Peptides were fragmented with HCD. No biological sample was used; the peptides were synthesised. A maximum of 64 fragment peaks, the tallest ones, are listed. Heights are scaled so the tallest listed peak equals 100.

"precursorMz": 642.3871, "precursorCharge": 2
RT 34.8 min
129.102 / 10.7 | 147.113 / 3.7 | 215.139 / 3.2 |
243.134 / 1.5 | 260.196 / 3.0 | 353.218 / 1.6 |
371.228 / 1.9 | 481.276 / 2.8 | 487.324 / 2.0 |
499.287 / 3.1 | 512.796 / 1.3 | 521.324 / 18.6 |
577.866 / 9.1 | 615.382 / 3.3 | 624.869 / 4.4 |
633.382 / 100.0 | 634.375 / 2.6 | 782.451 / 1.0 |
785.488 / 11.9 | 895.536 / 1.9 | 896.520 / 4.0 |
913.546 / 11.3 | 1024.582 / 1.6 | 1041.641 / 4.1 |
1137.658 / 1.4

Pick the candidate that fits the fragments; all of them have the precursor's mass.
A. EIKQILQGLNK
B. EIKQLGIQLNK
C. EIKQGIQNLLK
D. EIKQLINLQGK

Choice C (EIKQGIQNLLK). How many b and y ions match? 10 for A, 11 for B, 15 for C and 10 for D.

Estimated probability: 0.99
Ions assigned: 129.10 (y1-H2O); 147.11 (y1); 215.14 (a2); 243.13 (b2); 260.20 (y2); 353.22 (b3-H2O); 371.23 (b3); 481.28 (b4-H2O); 487.32 (y4); 499.29 (b4); 512.80 (b9(2+)); 521.32 (y9(2+)); 577.87 (y10(2+)); 615.38 (y5); 633.38 (precursor-H2O(2+)); 785.49 (y7); 896.52 (y8-NH3); 913.55 (y8); 1024.58 (b9); 1041.64 (y9); 1137.66 (b10)